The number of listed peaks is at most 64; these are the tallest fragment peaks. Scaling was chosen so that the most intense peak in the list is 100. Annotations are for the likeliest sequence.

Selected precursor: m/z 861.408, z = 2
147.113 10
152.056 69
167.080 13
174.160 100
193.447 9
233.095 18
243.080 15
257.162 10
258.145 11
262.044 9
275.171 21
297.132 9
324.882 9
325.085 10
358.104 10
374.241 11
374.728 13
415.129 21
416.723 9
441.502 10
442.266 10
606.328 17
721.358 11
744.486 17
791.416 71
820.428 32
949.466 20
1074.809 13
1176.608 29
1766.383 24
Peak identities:
y1: 147.11
y2: 275.17
y3: 374.24
y5: 606.33
y6: 721.36
y7: 820.43
y8: 949.47
y10: 1176.61
y2-H2O: 257.16
y2-NH3: 258.15
b2-H2O: 243.08
b3-H2O: 358.10
b4-H2O: 415.13
a2: 233.10
Best candidate: EMDGLNLEVDTMVQK (prob. 99%)
Calculated monoisotopic mass: 1720.8012 Da; Explained intensity: 37%; Bond coverage: 8 of 14; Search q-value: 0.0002; Residues whose order the peaks leave open: E1-L5, N6-L7, T11-M12

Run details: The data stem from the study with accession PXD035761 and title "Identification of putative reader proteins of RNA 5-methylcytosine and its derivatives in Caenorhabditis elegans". The sample analysed here came from Caenorhabditis elegans. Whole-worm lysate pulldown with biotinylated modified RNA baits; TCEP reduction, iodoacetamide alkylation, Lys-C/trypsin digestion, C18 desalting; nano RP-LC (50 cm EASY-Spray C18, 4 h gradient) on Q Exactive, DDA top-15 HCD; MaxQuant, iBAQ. Sample conditions: material: whole worm lysate, RNA bait pulldown; time: gravid adult; medium: NGM plates with E. coli HB101. Proteins were digested with trypsin. Data acquired on Q Exactive. Peaks come from MaxQuant's processed lists, in which most multiply charged fragments are given as 1+.